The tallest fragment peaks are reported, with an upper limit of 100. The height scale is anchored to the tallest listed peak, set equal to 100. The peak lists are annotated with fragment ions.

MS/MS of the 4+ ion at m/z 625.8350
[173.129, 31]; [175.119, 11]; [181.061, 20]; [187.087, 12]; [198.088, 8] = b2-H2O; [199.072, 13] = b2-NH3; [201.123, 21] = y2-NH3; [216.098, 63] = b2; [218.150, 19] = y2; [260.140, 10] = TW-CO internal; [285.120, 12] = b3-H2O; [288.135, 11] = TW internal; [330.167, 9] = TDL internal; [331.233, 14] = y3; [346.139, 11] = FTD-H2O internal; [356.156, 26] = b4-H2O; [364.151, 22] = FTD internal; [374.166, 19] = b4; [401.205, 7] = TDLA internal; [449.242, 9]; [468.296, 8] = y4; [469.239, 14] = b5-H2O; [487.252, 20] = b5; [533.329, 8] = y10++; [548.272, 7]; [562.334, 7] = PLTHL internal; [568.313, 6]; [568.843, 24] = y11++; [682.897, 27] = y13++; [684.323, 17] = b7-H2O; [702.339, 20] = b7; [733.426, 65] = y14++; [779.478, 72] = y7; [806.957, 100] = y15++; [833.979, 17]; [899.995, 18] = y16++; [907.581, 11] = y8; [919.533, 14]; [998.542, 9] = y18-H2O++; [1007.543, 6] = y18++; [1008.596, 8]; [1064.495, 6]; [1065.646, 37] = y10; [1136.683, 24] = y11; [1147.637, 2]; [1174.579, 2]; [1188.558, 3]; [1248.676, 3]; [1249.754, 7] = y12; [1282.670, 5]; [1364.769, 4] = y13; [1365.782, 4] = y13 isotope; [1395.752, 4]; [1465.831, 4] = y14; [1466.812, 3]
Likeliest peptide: SQSAINTWFTDLAGTKPLTHLAK (prob. 0.99)
Mods: none | Theoretical neutral mass: 2499.3122 Da | Matched intensity: 82% | Measured neutral mass: 2499.311 Da | Order not fixed by the main ion series: S1-Q2, S3-A4, N6-T7, G14-T15, P17-T19, A22-K23

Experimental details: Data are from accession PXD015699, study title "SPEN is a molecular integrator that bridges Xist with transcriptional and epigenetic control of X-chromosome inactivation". This sample is of Mus musculus origin. The study asks how the Xist-binding protein SPEN mediates gene silencing during X-chromosome loss of activity in mouse embryos and embryonic stem cells. Proteomics after GFP-trap pull-down from nuclear extracts was used to identify protein partners of SPEN's SPOC domain. Experimental condition: material: nuclear extract; extract: GFP-trap immunoprecipitate. Enzymatic digestion was performed using trypsin. MS2 spectra: HCD, acquired on Q Exactive HF-X.